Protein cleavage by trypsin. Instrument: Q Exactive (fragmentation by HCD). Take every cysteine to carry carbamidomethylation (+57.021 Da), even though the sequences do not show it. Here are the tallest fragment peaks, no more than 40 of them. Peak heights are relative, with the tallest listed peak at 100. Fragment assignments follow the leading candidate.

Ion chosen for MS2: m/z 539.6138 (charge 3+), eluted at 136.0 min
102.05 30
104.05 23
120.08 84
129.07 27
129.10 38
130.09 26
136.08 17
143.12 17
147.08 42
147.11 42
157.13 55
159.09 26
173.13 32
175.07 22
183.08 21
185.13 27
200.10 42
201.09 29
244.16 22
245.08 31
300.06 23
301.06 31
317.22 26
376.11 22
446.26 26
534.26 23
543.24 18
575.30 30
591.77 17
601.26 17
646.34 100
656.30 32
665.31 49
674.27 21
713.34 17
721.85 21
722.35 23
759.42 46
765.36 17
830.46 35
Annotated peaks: y1 +K (147.11), y3 +GI (317.22), y4 +E (446.26), y5 +E (575.30), y6 +A (646.34), y7 +I (759.42), y8 +A (830.46), b2 +AQ (200.10), b5 +VDE (543.24), b6 +M (674.27), y1-H2O (129.10), y1-NH3 (130.09), b2-NH3 (183.08), internal DEM (376.11), imm E (102.05), imm M (104.05)
Suggested sequence: AQVDEMLAIAEEGIK, probability 99%
Monoisotopic mass: 1615.8127 Da
Precursor mass error: +4.2 ppm
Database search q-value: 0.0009
Precursor neutral mass: 1615.820 Da
Order taken from the database: A1-Q2, V3-E5, G13-I14